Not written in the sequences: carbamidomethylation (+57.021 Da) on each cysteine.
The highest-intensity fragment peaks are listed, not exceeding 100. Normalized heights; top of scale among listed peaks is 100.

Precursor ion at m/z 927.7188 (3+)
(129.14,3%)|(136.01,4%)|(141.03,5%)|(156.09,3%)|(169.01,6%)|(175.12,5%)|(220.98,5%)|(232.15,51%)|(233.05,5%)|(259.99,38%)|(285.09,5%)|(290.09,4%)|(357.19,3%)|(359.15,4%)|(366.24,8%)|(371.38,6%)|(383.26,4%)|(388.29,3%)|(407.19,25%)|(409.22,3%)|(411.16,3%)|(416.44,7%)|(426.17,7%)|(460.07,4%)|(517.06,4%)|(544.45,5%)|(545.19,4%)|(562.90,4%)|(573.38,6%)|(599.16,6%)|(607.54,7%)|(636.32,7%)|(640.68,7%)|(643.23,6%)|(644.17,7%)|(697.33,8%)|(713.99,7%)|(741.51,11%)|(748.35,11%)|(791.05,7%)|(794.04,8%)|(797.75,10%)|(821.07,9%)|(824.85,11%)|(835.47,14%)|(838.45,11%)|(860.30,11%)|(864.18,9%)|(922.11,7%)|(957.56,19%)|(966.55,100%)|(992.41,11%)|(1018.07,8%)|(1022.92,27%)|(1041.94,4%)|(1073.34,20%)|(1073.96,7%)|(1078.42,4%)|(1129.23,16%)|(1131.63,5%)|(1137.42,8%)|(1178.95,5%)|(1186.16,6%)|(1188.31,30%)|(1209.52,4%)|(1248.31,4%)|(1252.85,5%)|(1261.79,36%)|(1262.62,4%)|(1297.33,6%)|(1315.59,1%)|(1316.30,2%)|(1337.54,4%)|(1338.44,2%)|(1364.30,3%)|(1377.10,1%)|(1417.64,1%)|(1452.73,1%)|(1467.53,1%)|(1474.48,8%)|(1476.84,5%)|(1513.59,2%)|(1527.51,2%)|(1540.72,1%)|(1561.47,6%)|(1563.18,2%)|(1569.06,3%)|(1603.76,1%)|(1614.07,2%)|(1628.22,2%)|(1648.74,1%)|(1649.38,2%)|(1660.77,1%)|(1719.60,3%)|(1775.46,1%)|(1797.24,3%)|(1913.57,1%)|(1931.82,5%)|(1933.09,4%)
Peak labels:
175.12  y1+
232.15  a2+
259.99  b2+
407.19  b3+
636.32  b5+
748.35  y6+
824.85  y14++
835.47  y22-H2O+++
860.30  y15++
957.56  y17-H2O++
966.55  y17++
992.41  y8+
1022.92  y18++
1073.34  y19++
1129.23  y20-NH3++
1137.42  y20++
1178.95  y21-H2O++
1188.31  y21++
1261.79  y22++
1337.54  y11+
1338.44  y11+ isotope
1474.48  y12+
1561.47  y13+
1719.60  y15+
1931.82  y17+
Top hit: CVFTQTLPDASSHTEDEDAEDEER, firm
PTMs: only the fixed ones; Molecular formula: C112H169N31O50S; Monoisotopic mass: 2780.1355 Da; Share of listed intensity explained: 59%; Protein match: Transducin beta-like protein 3 (tbl3, Q5U3Q5); Protein positions: 279-302; Measured neutral mass: 2780.135 Da

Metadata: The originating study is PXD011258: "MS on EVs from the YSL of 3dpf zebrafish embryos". The sample was sourced from Danio rerio. Sample conditions: material: extracellular vesicles. The digestion used trypsin. Instrument: LTQ Orbitrap (fragmentation by HCD). Expect fragment mass errors of up to 0.5 m/z.